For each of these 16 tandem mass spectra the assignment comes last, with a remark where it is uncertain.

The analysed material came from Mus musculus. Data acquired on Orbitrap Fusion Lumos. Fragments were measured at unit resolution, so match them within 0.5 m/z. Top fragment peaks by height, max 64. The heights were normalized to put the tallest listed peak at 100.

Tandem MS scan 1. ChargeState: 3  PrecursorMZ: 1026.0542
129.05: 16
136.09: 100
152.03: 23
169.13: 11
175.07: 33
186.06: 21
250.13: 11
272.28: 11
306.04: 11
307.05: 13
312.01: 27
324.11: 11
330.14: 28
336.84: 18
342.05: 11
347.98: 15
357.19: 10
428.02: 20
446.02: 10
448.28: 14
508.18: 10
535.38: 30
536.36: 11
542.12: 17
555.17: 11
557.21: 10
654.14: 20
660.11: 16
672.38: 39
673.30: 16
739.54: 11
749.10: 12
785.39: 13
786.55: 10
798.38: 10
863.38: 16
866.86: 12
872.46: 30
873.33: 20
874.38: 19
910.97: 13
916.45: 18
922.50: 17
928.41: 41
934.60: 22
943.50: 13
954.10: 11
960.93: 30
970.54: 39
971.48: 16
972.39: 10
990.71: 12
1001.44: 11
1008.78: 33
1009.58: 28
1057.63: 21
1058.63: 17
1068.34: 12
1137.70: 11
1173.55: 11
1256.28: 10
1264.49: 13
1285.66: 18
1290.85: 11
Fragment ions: -
First choice: unassigned

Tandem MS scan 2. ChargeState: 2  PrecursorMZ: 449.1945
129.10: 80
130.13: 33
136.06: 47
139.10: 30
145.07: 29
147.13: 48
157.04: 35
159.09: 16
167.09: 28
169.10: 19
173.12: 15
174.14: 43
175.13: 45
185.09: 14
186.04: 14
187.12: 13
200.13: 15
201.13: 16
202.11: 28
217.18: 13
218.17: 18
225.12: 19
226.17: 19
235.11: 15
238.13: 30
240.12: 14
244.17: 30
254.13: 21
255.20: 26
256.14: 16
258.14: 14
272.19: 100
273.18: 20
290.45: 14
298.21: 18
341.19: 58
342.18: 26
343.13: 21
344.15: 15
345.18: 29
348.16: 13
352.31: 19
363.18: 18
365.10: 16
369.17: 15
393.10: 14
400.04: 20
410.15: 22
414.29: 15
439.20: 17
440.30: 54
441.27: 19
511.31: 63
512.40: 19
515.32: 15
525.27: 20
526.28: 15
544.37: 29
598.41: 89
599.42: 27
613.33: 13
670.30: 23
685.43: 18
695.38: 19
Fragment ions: 175.13 (y1), 272.19 (y2), 439.20 (y3), 202.11 (b2), 157.04 (y1-H2O), 254.13 (y2-H2O), 255.20 (y2-NH3), 341.19 (y3-H3PO4), 511.31 (y5-H3PO4), 598.41 (y6-H3PO4), 685.43 (y7-H3PO4), 185.09 (b2-NH3), 174.14 (a2), 512.40 (y5-H3PO4+i), 599.42 (y6-H3PO4+i)
First choice: NSSAVS[+79.9663]PR
P(correct): 98%
Other candidates: none

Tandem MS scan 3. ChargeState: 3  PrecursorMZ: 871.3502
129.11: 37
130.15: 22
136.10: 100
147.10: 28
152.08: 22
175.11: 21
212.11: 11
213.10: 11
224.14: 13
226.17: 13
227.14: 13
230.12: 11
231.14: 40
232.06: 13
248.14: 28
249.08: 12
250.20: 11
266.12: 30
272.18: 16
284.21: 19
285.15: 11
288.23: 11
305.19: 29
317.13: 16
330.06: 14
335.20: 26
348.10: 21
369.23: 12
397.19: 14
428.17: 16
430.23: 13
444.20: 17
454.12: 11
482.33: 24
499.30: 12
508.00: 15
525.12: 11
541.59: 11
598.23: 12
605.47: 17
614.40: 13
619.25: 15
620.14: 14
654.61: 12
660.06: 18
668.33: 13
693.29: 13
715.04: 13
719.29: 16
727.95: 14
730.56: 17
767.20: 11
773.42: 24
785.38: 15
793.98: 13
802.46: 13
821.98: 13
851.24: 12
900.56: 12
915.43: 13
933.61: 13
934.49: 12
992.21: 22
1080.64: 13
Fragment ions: -
First choice: not identified

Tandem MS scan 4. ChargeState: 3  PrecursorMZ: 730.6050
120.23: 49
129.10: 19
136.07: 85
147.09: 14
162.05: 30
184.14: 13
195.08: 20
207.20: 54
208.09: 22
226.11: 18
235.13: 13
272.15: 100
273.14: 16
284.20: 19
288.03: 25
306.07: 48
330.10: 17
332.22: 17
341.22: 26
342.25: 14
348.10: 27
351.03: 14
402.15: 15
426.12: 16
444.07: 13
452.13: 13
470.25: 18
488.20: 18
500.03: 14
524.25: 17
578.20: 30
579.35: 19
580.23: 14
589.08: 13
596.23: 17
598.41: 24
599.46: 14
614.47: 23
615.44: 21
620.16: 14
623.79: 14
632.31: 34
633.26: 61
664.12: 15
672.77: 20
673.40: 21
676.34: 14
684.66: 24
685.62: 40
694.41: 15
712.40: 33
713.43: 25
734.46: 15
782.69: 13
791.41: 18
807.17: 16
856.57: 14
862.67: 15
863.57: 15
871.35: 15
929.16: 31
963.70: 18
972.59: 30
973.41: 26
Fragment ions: 147.09 (y1), 284.20 (y2), 341.22 (y3), 470.25 (y4), 598.41 (y6), 791.41 (y14^2), 235.13 (b2), 129.10 (y1-H2O), 524.25 (y5-NH3), 929.16 (y17-H3PO4^2), 332.22 (b3-H2O), 207.20 (a2), 120.23 (immonium F)
First choice: FSDEEDGRDS[+79.9663]DEEGAEGHK at M+1
P(correct): 99%
Other candidates: none

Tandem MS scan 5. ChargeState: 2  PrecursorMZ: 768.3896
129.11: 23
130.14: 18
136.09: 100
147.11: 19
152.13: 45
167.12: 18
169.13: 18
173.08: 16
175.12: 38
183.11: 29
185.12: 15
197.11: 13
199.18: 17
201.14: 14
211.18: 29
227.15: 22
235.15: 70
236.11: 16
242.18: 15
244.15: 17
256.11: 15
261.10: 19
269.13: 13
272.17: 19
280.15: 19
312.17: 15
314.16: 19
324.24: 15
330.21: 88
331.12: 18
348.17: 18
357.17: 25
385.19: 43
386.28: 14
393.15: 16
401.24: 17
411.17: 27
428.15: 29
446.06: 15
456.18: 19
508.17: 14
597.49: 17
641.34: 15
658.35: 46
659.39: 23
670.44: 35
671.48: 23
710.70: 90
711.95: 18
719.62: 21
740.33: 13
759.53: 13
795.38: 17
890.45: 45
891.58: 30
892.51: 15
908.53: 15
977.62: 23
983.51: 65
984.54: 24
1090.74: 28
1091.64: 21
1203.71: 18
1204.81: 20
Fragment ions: 175.12 (y1), 385.19 (y3), 235.15 (b2), 348.17 (b3), 890.45 (y9-H3PO4), 977.62 (y10-H3PO4), 1203.71 (y12-H3PO4), 330.21 (b3-H2O), 719.62 (p-H3PO4^2), 386.28 (y3+i), 891.58 (y9-H3PO4+i)
First choice: HPLLSPGGPQS[+79.9663]PLR
P(correct): 80%
Other candidates: HPLLS[+79.9663]PGGPQSPLR [20%]

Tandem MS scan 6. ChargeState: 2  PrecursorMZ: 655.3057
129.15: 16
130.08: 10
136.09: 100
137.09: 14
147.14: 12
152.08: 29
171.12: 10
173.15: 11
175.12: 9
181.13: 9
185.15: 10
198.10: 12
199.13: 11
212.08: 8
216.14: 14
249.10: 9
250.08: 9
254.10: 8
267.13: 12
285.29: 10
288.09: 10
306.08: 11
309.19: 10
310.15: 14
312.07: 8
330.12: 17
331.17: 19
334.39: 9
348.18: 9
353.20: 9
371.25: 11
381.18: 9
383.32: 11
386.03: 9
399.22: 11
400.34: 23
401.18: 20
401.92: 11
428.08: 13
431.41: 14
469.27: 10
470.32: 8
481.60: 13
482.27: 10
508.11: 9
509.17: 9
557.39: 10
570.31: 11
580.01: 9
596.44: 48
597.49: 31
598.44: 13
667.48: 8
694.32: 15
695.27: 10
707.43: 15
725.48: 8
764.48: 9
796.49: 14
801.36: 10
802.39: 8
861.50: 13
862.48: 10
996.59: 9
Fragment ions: 147.14 (y1), 331.17 (y3), 694.32 (y6), 216.14 (b2), 129.15 (y1-H2O), 400.34 (y4-H3PO4), 596.44 (y6-H3PO4), 725.48 (y7-H3PO4), 796.49 (y8-H3PO4), 996.59 (y10-H3PO4), 198.10 (b2-H2O), 399.22 (b4-NH3), 469.27 (b5-H2O)
First choice: QSSLAEPVS[+79.9663]PSK
P(correct): 98%
Other candidates: none

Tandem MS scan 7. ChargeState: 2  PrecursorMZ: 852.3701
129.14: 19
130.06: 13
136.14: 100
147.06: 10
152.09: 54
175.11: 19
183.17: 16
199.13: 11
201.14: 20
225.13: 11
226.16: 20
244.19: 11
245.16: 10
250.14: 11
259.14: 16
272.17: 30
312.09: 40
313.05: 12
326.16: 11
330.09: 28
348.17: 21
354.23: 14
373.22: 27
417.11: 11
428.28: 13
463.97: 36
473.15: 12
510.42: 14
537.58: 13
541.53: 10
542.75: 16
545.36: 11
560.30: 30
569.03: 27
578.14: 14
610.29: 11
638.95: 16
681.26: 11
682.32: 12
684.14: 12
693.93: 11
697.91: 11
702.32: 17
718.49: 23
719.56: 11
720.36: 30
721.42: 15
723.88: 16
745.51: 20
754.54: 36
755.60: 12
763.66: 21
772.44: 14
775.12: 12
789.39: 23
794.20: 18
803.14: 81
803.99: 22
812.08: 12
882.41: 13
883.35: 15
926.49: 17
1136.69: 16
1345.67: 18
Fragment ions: 175.11 (y1), 272.17 (y2), 373.22 (y3), 510.42 (y4), 720.36 (y6), 312.09 (b3), 789.39 (y7-H3PO4), 926.49 (y8-H3PO4), 463.97 (y8-H3PO4^2), 1136.69 (y10-H3PO4), 803.14 (p-H3PO4^2), 721.42 (y6+i)
First choice: S[+79.9663]SGGTPLHS[+79.9663]PLHTPR
P(correct): 65%
Other candidates: SS[+79.9663]GGTPLHS[+79.9663]PLHTPR [20%]; SSGGT[+79.9663]PLHS[+79.9663]PLHTPR [15%]

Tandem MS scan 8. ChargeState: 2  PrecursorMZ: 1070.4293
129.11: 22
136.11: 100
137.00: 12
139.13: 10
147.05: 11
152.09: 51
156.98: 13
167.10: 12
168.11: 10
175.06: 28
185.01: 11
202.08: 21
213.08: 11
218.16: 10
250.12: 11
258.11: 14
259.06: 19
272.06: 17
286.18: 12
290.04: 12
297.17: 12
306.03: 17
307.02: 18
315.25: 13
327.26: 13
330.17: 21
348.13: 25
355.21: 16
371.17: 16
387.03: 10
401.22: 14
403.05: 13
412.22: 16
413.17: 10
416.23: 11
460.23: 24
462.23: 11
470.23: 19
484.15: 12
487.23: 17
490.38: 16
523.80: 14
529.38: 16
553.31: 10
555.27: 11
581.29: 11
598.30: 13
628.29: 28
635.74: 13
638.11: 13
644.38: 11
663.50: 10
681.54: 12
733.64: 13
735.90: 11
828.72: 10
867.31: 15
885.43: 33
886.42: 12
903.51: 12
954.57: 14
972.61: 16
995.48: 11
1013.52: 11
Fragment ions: 175.06 (y1), 290.04 (y2), 490.38 (y4), 1013.52 (y18^2), 202.08 (b2), 315.25 (b3), 487.23 (b5), 401.22 (y3-H2O), 903.51 (y9-H3PO4), 185.01 (b2-NH3), 297.17 (b3-H2O), 355.21 (b4-NH3), 470.23 (b5-NH3)
First choice: NSIGDIDS[+79.9663]EKGSLSS[+79.9663]AEDR
P(correct): 50%
Other candidates: NSIGDIDS[+79.9663]EKGSLS[+79.9663]SAEDR [25%]; NSIGDIDS[+79.9663]EKGS[+79.9663]LSSAEDR [15%]; NSIGDIDSEKGSLS[+79.9663]S[+79.9663]AEDR [5%]

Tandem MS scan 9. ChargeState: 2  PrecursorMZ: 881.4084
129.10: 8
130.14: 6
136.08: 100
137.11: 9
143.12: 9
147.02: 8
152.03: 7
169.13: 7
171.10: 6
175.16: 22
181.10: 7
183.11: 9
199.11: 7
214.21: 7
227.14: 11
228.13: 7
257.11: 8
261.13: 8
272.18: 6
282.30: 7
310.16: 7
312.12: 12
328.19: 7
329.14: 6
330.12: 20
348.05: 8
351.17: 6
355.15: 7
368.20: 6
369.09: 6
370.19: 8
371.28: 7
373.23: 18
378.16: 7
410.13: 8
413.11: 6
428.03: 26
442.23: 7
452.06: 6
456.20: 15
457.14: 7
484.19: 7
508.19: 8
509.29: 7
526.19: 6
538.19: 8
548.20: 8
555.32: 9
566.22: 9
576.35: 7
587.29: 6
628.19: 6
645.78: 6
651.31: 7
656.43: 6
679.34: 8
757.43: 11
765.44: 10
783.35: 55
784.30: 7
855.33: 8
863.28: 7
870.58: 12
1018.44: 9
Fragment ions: 147.02 (y1), 373.23 (y3), 855.33 (y7), 171.10 (b2), 129.10 (y1-H2O), 355.15 (y3-H2O), 456.20 (y4-H3PO4), 555.32 (y5-H3PO4), 656.43 (y6-H3PO4), 757.43 (y7-H3PO4), 870.58 (y8-H3PO4), 368.20 (b4-H3PO4), 143.12 (a2), 310.16 (a3)
First choice: GIS[+79.9663]QTNLITTVT[+79.9663]PEK
P(correct): 70%
Other candidates: GISQT[+79.9663]NLITTVT[+79.9663]PEK [15%]; GIS[+79.9663]QTNLIT[+79.9663]TVTPEK [5%]

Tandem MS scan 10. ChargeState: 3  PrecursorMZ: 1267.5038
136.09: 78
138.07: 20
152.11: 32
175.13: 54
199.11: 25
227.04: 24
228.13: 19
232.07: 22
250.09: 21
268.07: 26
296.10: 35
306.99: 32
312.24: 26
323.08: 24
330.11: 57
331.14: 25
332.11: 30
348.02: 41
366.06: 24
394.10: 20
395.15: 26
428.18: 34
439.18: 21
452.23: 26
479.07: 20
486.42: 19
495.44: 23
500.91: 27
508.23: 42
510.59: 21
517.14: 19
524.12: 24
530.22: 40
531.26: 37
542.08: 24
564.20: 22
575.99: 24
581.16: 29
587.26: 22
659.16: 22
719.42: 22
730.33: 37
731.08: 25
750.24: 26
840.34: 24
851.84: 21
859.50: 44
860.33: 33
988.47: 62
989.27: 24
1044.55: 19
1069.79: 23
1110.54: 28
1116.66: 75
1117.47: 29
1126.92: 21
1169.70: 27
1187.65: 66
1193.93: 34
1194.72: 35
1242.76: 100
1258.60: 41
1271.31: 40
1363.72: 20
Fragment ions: -
First choice: unidentified

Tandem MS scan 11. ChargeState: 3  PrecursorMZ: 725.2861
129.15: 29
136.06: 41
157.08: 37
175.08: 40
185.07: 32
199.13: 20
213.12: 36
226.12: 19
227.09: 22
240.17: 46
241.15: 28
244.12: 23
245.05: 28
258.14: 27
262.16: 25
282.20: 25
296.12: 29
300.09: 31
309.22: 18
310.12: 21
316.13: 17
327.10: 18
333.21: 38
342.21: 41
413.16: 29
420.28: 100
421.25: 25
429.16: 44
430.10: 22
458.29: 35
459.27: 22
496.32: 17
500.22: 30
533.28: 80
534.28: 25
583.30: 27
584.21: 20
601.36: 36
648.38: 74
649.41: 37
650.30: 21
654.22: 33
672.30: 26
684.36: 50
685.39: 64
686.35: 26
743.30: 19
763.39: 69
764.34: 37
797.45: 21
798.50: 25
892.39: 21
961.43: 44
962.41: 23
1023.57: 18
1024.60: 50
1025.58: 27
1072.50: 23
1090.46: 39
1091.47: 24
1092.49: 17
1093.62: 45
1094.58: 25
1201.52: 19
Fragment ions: 175.08 (y1), 262.16 (y2), 333.21 (y3), 420.28 (y4), 533.28 (y5), 648.38 (y6), 763.39 (y7), 892.39 (y8), 185.07 (b2), 300.09 (b3), 429.16 (b4), 500.22 (b5), 601.36 (b6), 672.30 (b7), 743.30 (b8), 244.12 (y2-H2O), 245.05 (y2-NH3), 316.13 (y3-NH3), 961.43 (y9-H3PO4), 282.20 (b3-H2O), 583.30 (b6-H2O), 157.08 (a2 or y1-H2O), 421.25 (y4+i), 534.28 (y5+i), 649.41 (y6+i), 764.34 (y7+i), 962.41 (y9-H3PO4+i)
First choice: SPDEATAADQES[+79.9663]EDDLSASR
P(correct): 98%
Other candidates: none

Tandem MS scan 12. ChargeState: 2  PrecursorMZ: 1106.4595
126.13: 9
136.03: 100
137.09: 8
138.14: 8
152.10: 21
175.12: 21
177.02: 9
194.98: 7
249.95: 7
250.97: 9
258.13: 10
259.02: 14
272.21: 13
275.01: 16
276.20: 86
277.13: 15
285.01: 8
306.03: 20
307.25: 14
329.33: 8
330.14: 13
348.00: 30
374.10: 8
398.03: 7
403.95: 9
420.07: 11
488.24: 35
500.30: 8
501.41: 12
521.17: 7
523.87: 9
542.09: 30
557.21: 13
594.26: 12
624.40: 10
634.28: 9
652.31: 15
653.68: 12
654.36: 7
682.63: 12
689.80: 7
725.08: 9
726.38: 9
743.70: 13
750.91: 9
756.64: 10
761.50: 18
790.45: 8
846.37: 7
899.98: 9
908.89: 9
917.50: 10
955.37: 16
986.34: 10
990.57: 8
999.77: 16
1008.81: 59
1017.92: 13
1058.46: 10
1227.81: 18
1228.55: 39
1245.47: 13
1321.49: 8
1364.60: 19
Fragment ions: -
First choice: unassigned

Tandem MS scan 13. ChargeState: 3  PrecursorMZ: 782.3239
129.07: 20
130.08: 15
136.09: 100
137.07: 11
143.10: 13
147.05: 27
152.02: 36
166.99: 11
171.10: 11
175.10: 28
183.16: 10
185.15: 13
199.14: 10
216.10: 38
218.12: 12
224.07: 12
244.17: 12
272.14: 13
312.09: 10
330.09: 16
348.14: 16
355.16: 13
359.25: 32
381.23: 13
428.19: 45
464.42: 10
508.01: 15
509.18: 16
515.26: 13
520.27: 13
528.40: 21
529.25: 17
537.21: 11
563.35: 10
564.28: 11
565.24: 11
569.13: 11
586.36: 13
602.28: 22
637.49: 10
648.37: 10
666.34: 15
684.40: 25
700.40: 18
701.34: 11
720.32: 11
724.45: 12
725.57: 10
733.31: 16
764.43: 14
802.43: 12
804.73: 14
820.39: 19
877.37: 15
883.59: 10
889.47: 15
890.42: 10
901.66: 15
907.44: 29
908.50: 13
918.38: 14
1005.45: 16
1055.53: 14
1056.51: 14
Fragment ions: -
First choice: unidentified

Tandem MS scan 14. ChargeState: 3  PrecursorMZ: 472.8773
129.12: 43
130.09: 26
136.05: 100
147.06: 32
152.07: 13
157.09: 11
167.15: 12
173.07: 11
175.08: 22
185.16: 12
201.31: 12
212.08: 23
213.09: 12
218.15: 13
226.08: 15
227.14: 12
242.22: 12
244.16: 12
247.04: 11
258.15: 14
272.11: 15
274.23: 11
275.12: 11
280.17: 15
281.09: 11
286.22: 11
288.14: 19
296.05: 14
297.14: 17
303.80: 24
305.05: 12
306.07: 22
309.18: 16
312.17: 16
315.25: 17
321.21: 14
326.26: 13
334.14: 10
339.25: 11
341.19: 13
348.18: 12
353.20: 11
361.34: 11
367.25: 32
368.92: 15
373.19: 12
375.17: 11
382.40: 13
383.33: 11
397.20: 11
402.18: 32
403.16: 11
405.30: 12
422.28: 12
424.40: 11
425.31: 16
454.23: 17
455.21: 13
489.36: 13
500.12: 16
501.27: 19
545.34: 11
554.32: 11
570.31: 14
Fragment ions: 147.06 (y1), 218.15 (y2), 402.18 (y4), 244.16 (b2), 129.12 (y1-H2O), 554.32 (b5-H3PO4), 403.16 (y4+i)
First choice: NEKLS[+79.9663]PVS[+79.9663]PSAK
P(correct): 99%
Other candidates: none

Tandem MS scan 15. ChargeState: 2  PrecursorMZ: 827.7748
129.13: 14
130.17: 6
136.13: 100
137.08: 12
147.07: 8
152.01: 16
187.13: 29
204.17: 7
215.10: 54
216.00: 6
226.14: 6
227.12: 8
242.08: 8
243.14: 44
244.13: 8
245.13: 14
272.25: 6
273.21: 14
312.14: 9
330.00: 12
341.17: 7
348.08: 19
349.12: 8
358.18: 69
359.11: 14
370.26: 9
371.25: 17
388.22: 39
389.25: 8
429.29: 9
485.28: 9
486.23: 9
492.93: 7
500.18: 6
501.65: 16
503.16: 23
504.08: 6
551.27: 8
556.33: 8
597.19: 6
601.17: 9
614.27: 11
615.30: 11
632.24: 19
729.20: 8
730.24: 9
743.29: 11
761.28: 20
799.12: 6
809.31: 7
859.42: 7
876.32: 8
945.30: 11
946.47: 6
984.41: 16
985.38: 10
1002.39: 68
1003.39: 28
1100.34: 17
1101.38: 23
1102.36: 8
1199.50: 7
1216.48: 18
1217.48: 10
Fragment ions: 147.07 (y1), 204.17 (y2), 371.25 (y3), 601.17 (y5), 730.24 (y6), 859.42 (y7), 243.14 (b2), 358.18 (b3), 129.13 (y1-H2O), 187.13 (y2-NH3), 273.21 (y3-H3PO4), 388.22 (y4-H3PO4), 503.16 (y5-H3PO4), 632.24 (y6-H3PO4), 761.28 (y7-H3PO4), 876.32 (y8-H3PO4), 1100.34 (y10-H3PO4), 1199.50 (y11-H3PO4), 226.14 (b2-NH3), 341.17 (b3-NH3), 215.10 (a2), 330.00 (a3), 429.29 (a4), 359.11 (b3+i), 389.25 (y4-H3PO4+i), 504.08 (y5-H3PO4+i)
First choice: IEDVGS[+79.9663]DEEDDS[+79.9663]GK
P(correct): 99%
Other candidates: none

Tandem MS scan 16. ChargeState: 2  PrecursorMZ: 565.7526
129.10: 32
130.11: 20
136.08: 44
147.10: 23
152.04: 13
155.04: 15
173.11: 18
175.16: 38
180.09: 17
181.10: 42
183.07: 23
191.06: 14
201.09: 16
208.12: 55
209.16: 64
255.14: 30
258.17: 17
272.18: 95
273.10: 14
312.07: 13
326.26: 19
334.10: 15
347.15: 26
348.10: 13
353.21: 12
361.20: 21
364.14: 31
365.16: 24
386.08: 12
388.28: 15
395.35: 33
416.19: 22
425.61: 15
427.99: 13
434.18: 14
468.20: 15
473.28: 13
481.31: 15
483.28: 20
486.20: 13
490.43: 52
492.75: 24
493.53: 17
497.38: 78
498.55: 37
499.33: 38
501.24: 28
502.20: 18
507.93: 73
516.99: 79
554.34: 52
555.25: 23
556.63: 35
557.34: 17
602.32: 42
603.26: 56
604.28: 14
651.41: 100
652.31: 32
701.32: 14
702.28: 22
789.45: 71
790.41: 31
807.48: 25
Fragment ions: 175.16 (y1), 272.18 (y2), 497.38 (y4), 554.34 (y5), 651.41 (y6), 326.26 (y6^2), 255.14 (y2-NH3), 807.48 (y8-H3PO4), 208.12 (b2-H2O), 209.16 (b2-NH3), 516.99 (p-H3PO4^2), 556.63 (p-H2O^2), 555.25 (y5+i), 652.31 (y6+i)
First choice: QPSS[+79.9663]PGPQPR
P(correct): 85%
Other candidates: QPS[+79.9663]SPGPQPR [15%]